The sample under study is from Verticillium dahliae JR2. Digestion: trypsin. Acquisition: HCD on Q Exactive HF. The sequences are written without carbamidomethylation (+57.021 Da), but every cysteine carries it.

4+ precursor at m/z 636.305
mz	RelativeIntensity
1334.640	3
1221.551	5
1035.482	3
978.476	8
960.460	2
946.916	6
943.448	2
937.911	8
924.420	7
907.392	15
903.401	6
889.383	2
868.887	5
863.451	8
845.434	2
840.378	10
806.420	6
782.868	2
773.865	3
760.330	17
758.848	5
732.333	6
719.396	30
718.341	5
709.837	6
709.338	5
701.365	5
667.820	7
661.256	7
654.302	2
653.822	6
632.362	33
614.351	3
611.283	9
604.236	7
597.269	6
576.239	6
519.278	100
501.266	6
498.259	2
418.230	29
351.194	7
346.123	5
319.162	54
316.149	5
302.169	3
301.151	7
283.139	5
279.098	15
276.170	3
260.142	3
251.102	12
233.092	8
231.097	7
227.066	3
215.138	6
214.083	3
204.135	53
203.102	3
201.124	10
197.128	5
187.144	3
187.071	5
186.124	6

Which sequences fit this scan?
YDSTHGVFKGEITEDGSSLTVN[Deamidated]GK - almost certain, 99%

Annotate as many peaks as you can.
| m/z | ion |
|---|---|
| 204.135 | y2 |
| 319.162 | y3 |
| 418.230 | y4 |
| 519.278 | y5 |
| 260.142 | y5²⁺ |
| 632.362 | y6 |
| 719.396 | y7 |
| 806.420 | y8 |
| 863.451 | y9 |
| 978.476 | y10 |
| 279.098 | b2 |
| 604.236 | b5 |
| 661.256 | b6 |
| 760.330 | b7 |
| 907.392 | b8 |
| 1035.482 | b9 |
| 1221.551 | b11 |
| 611.283 | b11²⁺ |
| 1334.640 | b12 |
| 667.820 | b12²⁺ |
| 718.341 | b13²⁺ |
| 782.868 | b14²⁺ |
| 840.378 | b15²⁺ |
| 868.887 | b16²⁺ |
| 186.124 | y2-H2O |
| 301.151 | y3-H2O |
| 501.266 | y5-H2O |
| 614.351 | y6-H2O |
| 351.194 | y7-H2O²⁺ |
| 845.434 | y9-H2O |
| 960.460 | y10-H2O |
| 889.383 | b8-H2O |
| 709.338 | b13-H2O²⁺ |
| 709.837 | b13-NH3²⁺ |
| 773.865 | b14-H2O²⁺ |
| 903.401 | b17-H2O²⁺ |
| 946.916 | b18-H2O²⁺ |
| 251.102 | a2 |
| 576.239 | a5 |
| 732.333 | a7 |
| 187.071 | internal GE |
| 187.144 | internal IT-CO |
| 197.128 | internal IT-H2O |
| 201.124 | internal SL |
| 203.102 | internal TE-CO |
| 215.138 | internal IT |
| 231.097 | internal TE |
| 276.170 | internal FK |
| 302.169 | internal SLT |
| 316.149 | internal TVN[Deamidated] |
| 346.123 | internal TED |